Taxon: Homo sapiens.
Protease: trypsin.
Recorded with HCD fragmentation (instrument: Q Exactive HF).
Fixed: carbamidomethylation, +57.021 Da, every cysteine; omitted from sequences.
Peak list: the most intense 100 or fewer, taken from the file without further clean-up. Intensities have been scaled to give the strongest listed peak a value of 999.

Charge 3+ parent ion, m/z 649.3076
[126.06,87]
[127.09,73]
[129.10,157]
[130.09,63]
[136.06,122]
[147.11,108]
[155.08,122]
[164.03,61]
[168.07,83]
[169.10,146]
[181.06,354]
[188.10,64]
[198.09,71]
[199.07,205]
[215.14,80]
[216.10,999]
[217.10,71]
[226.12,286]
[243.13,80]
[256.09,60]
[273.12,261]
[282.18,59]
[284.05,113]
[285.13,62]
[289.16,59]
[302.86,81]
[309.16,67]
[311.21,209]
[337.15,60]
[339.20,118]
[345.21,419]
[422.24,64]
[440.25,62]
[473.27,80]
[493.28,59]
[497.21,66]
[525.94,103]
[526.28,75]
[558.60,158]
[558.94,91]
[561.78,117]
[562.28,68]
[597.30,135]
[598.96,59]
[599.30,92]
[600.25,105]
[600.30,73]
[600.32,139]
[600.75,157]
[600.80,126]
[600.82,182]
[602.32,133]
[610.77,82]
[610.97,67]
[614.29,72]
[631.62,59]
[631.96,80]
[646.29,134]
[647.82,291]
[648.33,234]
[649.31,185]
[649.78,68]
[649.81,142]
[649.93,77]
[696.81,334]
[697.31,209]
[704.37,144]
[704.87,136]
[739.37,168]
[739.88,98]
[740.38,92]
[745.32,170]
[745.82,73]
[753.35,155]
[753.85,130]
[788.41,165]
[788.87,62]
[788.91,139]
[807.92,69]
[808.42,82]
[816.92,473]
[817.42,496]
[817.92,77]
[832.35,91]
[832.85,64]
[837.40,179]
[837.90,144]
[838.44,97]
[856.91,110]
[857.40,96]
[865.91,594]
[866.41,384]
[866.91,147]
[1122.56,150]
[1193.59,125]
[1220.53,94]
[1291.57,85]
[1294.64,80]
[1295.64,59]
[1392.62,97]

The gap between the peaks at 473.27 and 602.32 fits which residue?
Delta = 129.05; match: glutamate (E) (residue mass 129.04).

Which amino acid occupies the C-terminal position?
Lysine, symbol K.

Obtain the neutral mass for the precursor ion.
It is 1944.901 Da, since (m/z − 1.00728) × 3 gives that value.

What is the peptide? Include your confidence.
{"SQGPALTASQS(ph)VHEQPTK": 0.99}

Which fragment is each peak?
147.11 (y1), 345.21 (y3), 473.27 (y4), 602.32 (y5), 739.37 (y6), 838.44 (y7), 1220.53 (y10), 610.77 (y10²⁺), 1291.57 (y11), 646.29 (y11²⁺), 1392.62 (y12), 696.81 (y12²⁺), 753.35 (y13²⁺), 788.87 (y14²⁺), 837.40 (y15²⁺), 558.60 (y15³⁺), 865.91 (y16²⁺), 216.10 (b2), 273.12 (b3), 129.10 (y1-H2O), 130.09 (y1-NH3), 1122.56 (y10-H3PO4), 561.78 (y10-H3PO4²⁺), 1193.59 (y11-H3PO4), 597.30 (y11-H3PO4²⁺), 1294.64 (y12-H3PO4), 704.37 (y13-H3PO4²⁺), 788.41 (y15-H3PO4²⁺), 816.92 (y16-H3PO4²⁺), 856.91 (y16-H2O²⁺), 198.09 (b2-H2O), 199.07 (b2-NH3), 256.09 (b3-NH3), 188.10 (a2), 127.09 (int. GP-CO), 155.08 (int. GP), 169.10 (int. PA), 215.14 (int. LT), 226.12 (int. QP), 282.18 (int. PAL), 339.20 (int. GPAL), 217.10 (b2 isotope), 558.94 (y15³⁺ isotope), 562.28 (y10-H3PO4²⁺ isotope), 697.31 (y12²⁺ isotope), 704.87 (y13-H3PO4²⁺ isotope), 740.38 (y6 isotope), 753.85 (y13²⁺ isotope), 788.91 (y15-H3PO4²⁺ isotope), 817.42 (y16-H3PO4²⁺ isotope), 817.92 (y16-H3PO4²⁺ 2nd isotope), 837.90 (y15²⁺ isotope), 857.40 (y16-H2O²⁺ isotope), 866.41 (y16²⁺ isotope), 866.91 (y16²⁺ 2nd isotope), 1295.64 (y12-H3PO4 isotope)